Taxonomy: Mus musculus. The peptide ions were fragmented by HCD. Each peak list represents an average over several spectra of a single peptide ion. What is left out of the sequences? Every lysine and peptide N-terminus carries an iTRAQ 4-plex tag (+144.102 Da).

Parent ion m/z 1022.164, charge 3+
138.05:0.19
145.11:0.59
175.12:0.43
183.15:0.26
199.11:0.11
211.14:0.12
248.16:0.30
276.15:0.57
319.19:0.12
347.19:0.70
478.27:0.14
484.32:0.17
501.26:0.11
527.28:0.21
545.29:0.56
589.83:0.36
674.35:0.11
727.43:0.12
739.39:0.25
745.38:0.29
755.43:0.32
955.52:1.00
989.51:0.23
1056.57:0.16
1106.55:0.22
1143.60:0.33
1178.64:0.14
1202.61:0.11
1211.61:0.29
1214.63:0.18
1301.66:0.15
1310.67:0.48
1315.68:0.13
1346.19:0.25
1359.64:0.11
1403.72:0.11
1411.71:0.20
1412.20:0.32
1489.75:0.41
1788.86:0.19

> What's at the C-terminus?
R (arginine).

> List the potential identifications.
MAPTPIPTRS[Phospho]PSDSSTASTPIAEQIER, 0.85; else MAPT[Phospho]PIPTRSPSDSSTASTPIAEQIER, 0.05
The fragments leave the site open.

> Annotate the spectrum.
175.12 [y1], 674.35 [y5], 745.38 [y6], 955.52 [y8], 478.27 [y8++], 1056.57 [y9], 1143.60 [y10], 1214.63 [y11], 1315.68 [y12], 1489.75 [y14], 1788.86 [y17], 1359.64 [y25++], 276.15 [b1], 347.19 [b2], 545.29 [b4], 755.43 [b6], 1106.55 [y21-H3PO4++], 1310.67 [y25-H3PO4++], 1346.19 [y26-H3PO4++], 527.28 [b4-H2O], 1178.64 [b10-H3PO4], 589.83 [b10-H3PO4++], 739.39 [b13-H3PO4++], 1211.61 [b23-H3PO4++], 248.16 [a1], 319.19 [a2], 727.43 [a6], 989.51 [prec-H3PO4+++], 183.15 [int PI-CO], 199.11 [int PT], 211.14 [int PI], 145.11 [intact tag]

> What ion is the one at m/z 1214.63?
The peak at m/z 1214.63 is the ion y11, which here means the last 11 residues (ASTPIAEQIER), charge 1+.